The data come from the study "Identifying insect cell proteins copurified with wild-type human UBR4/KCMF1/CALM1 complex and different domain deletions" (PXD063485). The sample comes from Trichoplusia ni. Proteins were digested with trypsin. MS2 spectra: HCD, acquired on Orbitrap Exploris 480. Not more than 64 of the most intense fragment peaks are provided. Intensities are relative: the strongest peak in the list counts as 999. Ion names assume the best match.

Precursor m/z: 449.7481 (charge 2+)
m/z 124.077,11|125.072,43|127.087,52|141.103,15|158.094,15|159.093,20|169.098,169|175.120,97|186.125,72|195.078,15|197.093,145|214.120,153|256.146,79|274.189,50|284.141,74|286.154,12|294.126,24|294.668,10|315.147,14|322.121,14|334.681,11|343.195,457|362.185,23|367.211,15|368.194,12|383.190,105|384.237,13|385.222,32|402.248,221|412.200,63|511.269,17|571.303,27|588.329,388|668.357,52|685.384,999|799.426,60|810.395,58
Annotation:
  158.094 y1-NH3
  159.093 W immonium
  175.120 y1
  186.125 a2
  197.093 b2-NH3
  214.120 b2
  256.146 int(PW-CO)
  274.189 y2
  284.141 int(PW)
  286.154 y4-NH3^2
  294.668 y4^2
  315.147 int(WQ)
  334.681 y5-NH3^2
  343.195 y5^2
  384.237 y3-H2O
  385.222 y3-NH3
  402.248 y3
  412.200 int(PWQ)
  511.269 int(PWQV)
  571.303 y4-NH3
  588.329 y4
  668.357 y5-NH3
  685.384 y5
  799.426 y6
Ranking:
- VNPWQVR, 99%
Molecular formula: C41H63N13O10
Mass error: -0.5 ppm
Cleavages seen: 6 of 6
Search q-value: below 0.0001
Source protein: La-related protein 1-like (LOC113508673, A0A7E5X2W4)
Position in protein: 153-159
Observed mass: 897.482 Da
Residues whose order the peaks leave open: none